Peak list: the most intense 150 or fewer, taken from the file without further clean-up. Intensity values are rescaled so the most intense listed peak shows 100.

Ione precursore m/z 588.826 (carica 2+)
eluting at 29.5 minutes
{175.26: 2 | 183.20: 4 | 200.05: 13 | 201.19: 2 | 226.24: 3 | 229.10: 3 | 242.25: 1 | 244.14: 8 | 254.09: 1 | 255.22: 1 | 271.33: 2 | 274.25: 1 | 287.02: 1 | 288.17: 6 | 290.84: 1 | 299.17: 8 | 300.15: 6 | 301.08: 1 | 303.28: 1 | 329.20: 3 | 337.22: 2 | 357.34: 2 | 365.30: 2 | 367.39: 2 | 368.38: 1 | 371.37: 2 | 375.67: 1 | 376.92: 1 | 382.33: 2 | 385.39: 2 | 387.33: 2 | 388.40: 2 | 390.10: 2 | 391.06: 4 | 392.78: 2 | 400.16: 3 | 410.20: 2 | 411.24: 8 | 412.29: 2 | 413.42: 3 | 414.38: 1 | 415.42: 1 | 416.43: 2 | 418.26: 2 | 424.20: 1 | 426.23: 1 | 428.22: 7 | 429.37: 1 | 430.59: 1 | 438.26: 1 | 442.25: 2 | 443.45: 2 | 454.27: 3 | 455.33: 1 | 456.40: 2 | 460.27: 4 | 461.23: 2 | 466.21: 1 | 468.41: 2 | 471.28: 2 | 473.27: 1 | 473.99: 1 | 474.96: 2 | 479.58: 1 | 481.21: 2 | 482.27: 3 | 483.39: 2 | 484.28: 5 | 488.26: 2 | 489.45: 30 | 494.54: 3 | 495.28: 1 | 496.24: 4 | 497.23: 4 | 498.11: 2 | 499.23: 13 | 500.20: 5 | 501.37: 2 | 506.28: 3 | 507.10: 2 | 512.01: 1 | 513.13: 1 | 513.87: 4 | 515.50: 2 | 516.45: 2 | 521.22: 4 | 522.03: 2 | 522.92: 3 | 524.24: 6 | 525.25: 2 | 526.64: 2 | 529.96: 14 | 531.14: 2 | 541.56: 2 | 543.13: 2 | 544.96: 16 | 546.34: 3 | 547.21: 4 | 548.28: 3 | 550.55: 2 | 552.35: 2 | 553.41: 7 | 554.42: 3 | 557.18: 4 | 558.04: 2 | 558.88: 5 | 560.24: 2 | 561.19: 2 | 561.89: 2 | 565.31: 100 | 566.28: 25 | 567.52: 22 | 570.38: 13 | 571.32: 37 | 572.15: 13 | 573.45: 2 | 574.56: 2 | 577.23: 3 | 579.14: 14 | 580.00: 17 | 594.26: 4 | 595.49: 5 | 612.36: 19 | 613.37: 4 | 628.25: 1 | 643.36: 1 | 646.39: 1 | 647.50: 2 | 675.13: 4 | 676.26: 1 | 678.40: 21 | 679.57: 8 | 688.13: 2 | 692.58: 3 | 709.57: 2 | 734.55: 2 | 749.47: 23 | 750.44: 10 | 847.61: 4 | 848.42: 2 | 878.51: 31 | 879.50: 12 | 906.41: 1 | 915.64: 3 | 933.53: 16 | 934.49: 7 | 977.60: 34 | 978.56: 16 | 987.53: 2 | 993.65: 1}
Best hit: AQVEALPSHPK, 0.99
Chemical formula: C52H85N15O16; Share of listed intensity explained: 55%; Bonds covered: 6 of 10; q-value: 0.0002; Source protein: 3,4-dihydroxy-2-butanone 4-phosphate synthase (ribB, A0A1E7YLG3); Position in protein: 303-313
Identified fragments:
y2: 244.14
y5: 565.31
y6: 678.40
y7: 749.47
y8: 878.51
y9: 977.60
y9^2+: 489.45
b2: 200.05
b3: 299.17
b4: 428.22
b5: 499.23
b6: 612.36
b9: 933.53
y2-H2O: 226.24
y5-H2O: 547.21
b4-H2O: 410.20
b4-NH3: 411.24
b5-H2O: 481.21
b5-NH3: 482.27
b6-H2O: 594.26
a4: 400.16
precursor-H2O^2+: 580.00
b4-NH3 isotope: 412.29
b4 isotope: 429.37
b5 isotope: 500.20
y5 isotope: 566.28
b6 isotope: 613.37
y6 isotope: 679.57
y7 isotope: 750.44
y8 isotope: 879.50
b9 isotope: 934.49
y9 isotope: 978.56

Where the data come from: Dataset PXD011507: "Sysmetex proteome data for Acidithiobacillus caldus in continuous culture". The sample comes from Acidithiobacillus caldus. Recorded for this sample: strain: DSM 8584; genome: GCF_000175575.2; setting: axenic continuous culture, 38 °C; medium: Mackintosh basal salt medium with 5 mM potassium tetrathionate, pH 2.0. Proteins were subjected to digestion with trypsin. Recorded with CID fragmentation (instrument: LTQ Orbitrap Elite). Fragment masses are of low resolution, good to about 0.5 m/z.